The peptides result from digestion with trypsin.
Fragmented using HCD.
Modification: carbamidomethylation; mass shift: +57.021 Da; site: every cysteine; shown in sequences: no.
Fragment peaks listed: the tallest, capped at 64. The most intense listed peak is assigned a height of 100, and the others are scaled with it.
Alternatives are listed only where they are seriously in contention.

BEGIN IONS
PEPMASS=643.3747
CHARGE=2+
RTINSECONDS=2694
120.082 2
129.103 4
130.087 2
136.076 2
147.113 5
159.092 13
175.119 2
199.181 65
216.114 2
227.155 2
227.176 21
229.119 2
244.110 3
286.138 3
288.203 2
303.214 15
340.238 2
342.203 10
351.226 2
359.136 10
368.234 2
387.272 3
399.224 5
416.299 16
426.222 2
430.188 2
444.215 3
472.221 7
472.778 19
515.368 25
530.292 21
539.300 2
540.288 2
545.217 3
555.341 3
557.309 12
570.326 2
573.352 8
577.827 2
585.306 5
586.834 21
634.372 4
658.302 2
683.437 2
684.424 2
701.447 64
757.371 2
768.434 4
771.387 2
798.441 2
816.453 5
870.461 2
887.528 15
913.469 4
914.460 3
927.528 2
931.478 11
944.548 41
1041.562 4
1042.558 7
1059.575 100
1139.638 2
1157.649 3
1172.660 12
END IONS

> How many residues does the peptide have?
10 residues long.

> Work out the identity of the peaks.
y1 +K	147.113
y2 +R	303.214
y3 +I	416.299
y4 +V	515.368
y5 +W	701.447
y5²⁺	351.226
y6 +W	887.528
y7 +G	944.548
y7²⁺	472.778
y8 +D	1059.575
y8²⁺	530.292
y9 +L	1172.660
y9²⁺	586.834
b2 +LL	227.176
b3 +D	342.203
b4 +G	399.224
b5 +W	585.306
b6 +W	771.387
b9 +VIR	1139.638
b9²⁺	570.326
y1-H2O	129.103
y1-NH3	130.087
y5-NH3	684.424
y7-NH3	927.528
y8-H2O	1041.562
y8-NH3	1042.558
y9-H2O²⁺	577.827
a2	199.181
a5	557.309
precursor-H2O²⁺	634.372
internal GW-CO	216.114
internal LD	229.119
internal GW	244.110
internal LDG	286.138
internal DGW	359.136
internal GWW	430.188
internal LDGW	472.221
internal DGWW	545.217
internal WVIR	555.341
imm(W)	159.092

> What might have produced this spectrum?
LLDGWWVIRK
Confidence in the match: 99%

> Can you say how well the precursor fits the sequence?
Calculation gives m/z 643.3744, hence an error of +0.4 ppm.

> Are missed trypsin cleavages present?
Yes; the enzyme missed 1, after R9.

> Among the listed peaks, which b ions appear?
b2, b3, b4, b5, b6 and b9.

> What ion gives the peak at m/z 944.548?
The identity of the m/z 944.548 peak is y7: the last 7 residues (GWWVIRK), charge 1+.